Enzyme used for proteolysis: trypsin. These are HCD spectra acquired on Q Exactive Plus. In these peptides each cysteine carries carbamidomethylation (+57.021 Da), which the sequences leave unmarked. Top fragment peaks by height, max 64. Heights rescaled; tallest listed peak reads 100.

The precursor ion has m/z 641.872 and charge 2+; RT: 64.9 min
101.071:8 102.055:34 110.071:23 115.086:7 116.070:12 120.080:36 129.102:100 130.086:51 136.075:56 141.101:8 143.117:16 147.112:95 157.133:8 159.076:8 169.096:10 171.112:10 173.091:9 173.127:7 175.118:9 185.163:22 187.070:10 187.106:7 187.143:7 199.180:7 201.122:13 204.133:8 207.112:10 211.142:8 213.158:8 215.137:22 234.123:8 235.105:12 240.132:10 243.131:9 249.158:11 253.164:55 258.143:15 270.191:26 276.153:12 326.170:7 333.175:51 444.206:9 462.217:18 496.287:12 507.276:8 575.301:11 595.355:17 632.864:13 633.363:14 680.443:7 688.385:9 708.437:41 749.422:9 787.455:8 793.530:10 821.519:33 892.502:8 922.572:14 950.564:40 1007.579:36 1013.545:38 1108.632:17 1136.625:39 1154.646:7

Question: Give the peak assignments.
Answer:
y1 +K 147.112
y2 +Q(deam) 276.153
y3 +G 333.175
y4 +E 462.217
y5 +L 575.301
y6 +L 688.385
y7 +V 787.455
y9 +PE 1013.545
y9 2+ 507.276
b2 +LR 270.191
b4 +PE 496.287
b5 +V 595.355
b6 +L 708.437
b7 +L 821.519
b8 +E 950.564
b9 +G 1007.579
b10 +Q(deam) 1136.625
y1-H2O 129.102
y1-NH3 130.086
y2-H2O 258.143
y4-H2O 444.206
b2-NH3 253.164
a6 680.443
a7 793.530
a8 922.572
a10 1108.632
precursor-H2O 2+ 632.864
internal-EG-CO 159.076
internal-VL-CO 185.163
internal-EG 187.070
internal-VL 213.158
internal-LE-CO 215.137
internal-LE 243.131
internal-PEV 326.170
imm. E 102.055
precursor-H2O 2+ iso1 633.363

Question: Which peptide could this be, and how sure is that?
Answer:
  LRPEVLLEGQ(deam)K (high)